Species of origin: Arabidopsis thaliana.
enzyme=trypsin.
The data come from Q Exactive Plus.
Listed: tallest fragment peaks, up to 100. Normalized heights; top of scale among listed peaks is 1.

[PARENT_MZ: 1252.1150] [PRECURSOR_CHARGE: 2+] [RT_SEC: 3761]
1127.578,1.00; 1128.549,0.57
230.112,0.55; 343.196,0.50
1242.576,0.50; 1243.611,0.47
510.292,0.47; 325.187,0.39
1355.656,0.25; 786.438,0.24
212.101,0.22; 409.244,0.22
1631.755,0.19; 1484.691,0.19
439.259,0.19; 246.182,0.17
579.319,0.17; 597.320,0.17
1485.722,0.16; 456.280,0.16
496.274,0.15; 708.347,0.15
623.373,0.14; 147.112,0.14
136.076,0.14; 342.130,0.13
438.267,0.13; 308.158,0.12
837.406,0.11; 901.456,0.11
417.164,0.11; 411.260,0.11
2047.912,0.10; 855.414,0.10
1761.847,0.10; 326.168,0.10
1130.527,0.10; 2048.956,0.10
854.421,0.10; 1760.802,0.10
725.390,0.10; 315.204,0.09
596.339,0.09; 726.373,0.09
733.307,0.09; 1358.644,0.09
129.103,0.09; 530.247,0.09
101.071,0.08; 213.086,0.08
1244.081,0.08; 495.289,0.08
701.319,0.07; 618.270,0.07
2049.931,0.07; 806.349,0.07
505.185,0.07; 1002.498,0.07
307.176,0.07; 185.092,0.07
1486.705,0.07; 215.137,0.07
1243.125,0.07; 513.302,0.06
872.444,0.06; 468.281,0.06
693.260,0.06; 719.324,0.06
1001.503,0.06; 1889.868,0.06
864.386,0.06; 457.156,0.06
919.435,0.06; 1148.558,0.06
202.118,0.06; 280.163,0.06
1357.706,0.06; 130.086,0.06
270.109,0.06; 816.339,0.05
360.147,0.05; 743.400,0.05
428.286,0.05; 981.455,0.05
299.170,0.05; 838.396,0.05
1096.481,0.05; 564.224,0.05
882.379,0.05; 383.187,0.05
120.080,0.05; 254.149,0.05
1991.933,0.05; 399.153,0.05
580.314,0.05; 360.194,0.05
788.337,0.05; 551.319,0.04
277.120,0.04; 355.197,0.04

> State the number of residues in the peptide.
Residues: 21.

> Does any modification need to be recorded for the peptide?
The answer is no.

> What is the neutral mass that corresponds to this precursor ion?
Applying (m/z − 1.00728) × 2 yields 2502.215 Da.

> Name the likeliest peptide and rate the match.
QTLLGTEEFEIDPEDYITYVK, near certain

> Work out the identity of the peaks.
{"101.071": "a1", "120.080": "F immonium", "129.103": "y1-18", "130.086": "y1-17", "136.076": "Y immonium", "147.112": "y1", "202.118": "a2", "212.101": "b2-18", "213.086": "b2-17", "215.137": "internal-TL", "230.112": "b2", "246.182": "y2", "315.204": "a3", "325.187": "b3-18", "326.168": "b3-17", "342.130": "internal-DPE", "343.196": "b3", "409.244": "y3", "428.286": "a4", "438.267": "b4-18", "439.259": "b4-17", "456.280": "b4", "457.156": "internal-DPED", "495.289": "b5-18", "496.274": "b5-17", "510.292": "y4", "513.302": "b5", "596.339": "b6-18", "597.320": "b6-17", "618.270": "internal-PEDYI", "623.373": "y5", "719.324": "internal-PEDYIT", "725.390": "b7-18", "726.373": "b7-17", "743.400": "b7", "786.438": "y6", "854.421": "b8-18", "855.414": "b8-17", "872.444": "b8", "901.456": "y7", "1001.503": "b9-18", "1002.498": "b9-18 iso1", "1127.578": "y9", "1128.549": "y19-18^2+", "1130.527": "b10-18", "1148.558": "b10", "1242.576": "y10", "1243.125": "precursor-18^2+", "1243.611": "precursor-17^2+", "1355.656": "y11", "1358.644": "b12-18", "1484.691": "y12", "1631.755": "y13", "1760.802": "y14", "1889.868": "y15", "2047.912": "y17"}

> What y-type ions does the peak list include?
y1, y2, y3, y4, y5, y6, y7, y9, y10, y11, y12, y13, y14, y15 and y17.

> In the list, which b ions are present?
b2, b3, b4, b5, b7, b8 and b10.

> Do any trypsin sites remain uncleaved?
Missed cleavages: none.

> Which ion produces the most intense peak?
m/z 1127.578, ion y9, the last 9 residues (PEDYITYVK), charge 1+.